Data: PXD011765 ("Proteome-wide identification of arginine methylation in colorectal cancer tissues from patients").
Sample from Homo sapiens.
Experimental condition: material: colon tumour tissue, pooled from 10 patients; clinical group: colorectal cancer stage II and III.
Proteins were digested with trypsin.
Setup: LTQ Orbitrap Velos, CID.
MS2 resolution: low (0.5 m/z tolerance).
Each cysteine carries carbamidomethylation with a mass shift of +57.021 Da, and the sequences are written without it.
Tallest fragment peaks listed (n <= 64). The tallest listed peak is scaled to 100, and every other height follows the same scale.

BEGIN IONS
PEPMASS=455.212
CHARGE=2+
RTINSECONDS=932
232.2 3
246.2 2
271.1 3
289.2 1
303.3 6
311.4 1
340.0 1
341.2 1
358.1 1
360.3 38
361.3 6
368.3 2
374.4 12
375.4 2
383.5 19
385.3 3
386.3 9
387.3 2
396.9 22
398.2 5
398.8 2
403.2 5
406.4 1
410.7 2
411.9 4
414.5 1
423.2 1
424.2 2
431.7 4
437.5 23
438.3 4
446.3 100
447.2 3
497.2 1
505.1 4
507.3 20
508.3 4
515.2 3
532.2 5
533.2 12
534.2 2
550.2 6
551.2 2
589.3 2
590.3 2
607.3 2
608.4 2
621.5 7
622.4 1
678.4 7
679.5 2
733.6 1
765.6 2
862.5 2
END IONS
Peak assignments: b3 = 232.2; b4-H2O = 271.1; y3 = 303.3; y4 = 360.3; y4 iso1 = 361.3; y8-H2O 2+ = 374.4; y8 2+ = 383.5; b5-H2O = 385.3; b5-NH3 = 386.3; b5-NH3 iso1 = 387.3; b5 = 403.2; y9 2+ = 411.9; precursor-H2O 2+ = 446.3; y5 = 507.3; y5 iso1 = 508.3; b6-H2O = 532.2; b6-NH3 = 533.2; b6-NH3 iso1 = 534.2; b6 = 550.2; b6 iso1 = 551.2; b7-NH3 = 590.3; y6 = 621.5; y6 iso1 = 622.4; y7 = 678.4; y7 iso1 = 679.5
Suggested sequence: SGSGNFGGGR(+14.02)
Confidence in the match: 0.99
Other possibilities: none found
Modifications: methylation on R10
Calculated monoisotopic mass: 908.4100 Da
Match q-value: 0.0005
Neutral mass: 908.409 Da
Order not fixed by the main ion series: G8-R10